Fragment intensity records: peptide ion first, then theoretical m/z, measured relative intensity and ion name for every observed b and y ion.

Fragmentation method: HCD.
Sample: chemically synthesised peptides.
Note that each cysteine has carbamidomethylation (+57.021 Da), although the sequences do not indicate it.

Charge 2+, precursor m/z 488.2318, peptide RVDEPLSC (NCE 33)
179.048	100	y1
256.177	2	b2
266.081	83	y2
299.153	2	b5²⁺
371.204	32	b3
399.211	3	b7²⁺
476.217	4	y4
500.246	69	b4
597.299	18	b5
710.383	64	b6
797.415	27	b7

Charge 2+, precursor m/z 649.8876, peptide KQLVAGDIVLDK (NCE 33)
147.113	37	y1
257.161	28	b2
262.140	75	y2
370.245	25	b3
375.224	69	y3
469.313	23	b4
474.292	41	y4
540.350	9	b5
576.835	13	b11²⁺
587.376	36	y5
597.372	4	b6
702.403	8	y6
712.399	28	b7
759.425	43	y7
825.483	37	b8
830.462	91	y8
924.551	29	b9
929.530	77	y9
1037.635	9	b10
1042.614	100	y10
1152.662	13	b11
1170.673	29	y11

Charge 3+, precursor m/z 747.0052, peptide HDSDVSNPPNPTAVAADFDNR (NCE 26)
253.093	4	b2
289.162	11	y2
340.125	2	b3
404.189	2	y3
426.678	6	b8²⁺
454.217	1	y8²⁺
455.152	5	b4
475.204	2	b9²⁺
532.226	5	b10²⁺
551.257	12	y4
554.221	10	b5
580.752	4	b11²⁺
588.786	27	y11²⁺
631.276	6	b12²⁺
641.253	8	b6
666.284	20	y5
666.794	9	b13²⁺
694.334	4	y13²⁺
716.329	8	b14²⁺
737.321	29	y6
742.860	100	y14²⁺
751.847	6	b15²⁺
755.295	95	b7
799.882	1	y15²⁺
808.358	54	y7
852.348	7	b8
907.427	31	y8
978.464	26	y9
1063.444	33	b10
1079.512	7	y10
1176.564	28	y11
1261.544	2	b12
1290.607	5	y12
1332.582	5	b13
1387.660	7	y13

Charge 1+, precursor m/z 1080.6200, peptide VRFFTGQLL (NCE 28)
256.177	26	b2
403.245	22	b3
531.314	31	y5
708.383	25	b6
825.451	25	y7
836.441	50	b7
949.525	100	b8

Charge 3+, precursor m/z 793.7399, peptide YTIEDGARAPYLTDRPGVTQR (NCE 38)
175.119	74	y1
265.118	53	b2
303.178	4	y2
329.188	12	y6²⁺
404.225	10	y3
407.238	84	y7²⁺
503.294	6	y4
507.245	4	b4
515.275	6	y9²⁺
560.315	16	y5
571.817	6	y10²⁺
653.349	4	y11²⁺
657.368	100	y6
701.875	31	y12²⁺
737.394	23	y13²⁺
813.469	11	y7
861.926	5	b15²⁺
906.432	11	b8
928.496	26	y8
977.469	5	b9
1103.050	8	b20²⁺
1237.585	4	b11
1566.743	14	b14